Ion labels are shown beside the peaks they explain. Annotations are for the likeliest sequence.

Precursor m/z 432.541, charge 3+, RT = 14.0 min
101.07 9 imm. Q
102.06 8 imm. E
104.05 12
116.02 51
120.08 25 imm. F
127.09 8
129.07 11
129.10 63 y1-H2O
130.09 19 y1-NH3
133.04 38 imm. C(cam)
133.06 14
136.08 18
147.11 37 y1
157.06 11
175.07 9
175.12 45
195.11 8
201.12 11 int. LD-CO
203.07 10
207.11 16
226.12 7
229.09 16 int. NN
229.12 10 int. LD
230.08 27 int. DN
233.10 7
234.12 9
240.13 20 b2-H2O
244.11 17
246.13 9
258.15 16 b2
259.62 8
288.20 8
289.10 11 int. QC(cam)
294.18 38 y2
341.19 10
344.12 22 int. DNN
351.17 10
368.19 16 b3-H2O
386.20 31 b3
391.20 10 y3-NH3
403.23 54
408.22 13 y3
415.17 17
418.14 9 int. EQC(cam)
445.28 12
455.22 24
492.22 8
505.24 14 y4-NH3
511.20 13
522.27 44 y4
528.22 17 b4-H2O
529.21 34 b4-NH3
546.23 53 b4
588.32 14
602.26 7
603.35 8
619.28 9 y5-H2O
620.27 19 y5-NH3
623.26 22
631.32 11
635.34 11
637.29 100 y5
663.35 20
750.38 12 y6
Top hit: KEQC(cam)LDNNFK
Match probability: 98%
Modified residues: carbamidomethylation on C4; Chemical formula: C54H86N16O19S; Share of listed intensity explained: 59%; Cleavages seen: 8 of 9; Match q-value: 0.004; Precursor neutral mass: 1294.601 Da; Residues the ladder does not order: K1-E2

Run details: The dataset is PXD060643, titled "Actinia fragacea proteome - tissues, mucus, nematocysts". Sample source (organism): Actinia fragacea. Experimental condition: extract: SDT buffer protein extract, trypsin digest. Protein cleavage by trypsin. Instrument: Q Exactive HF; fragmentation: HCD.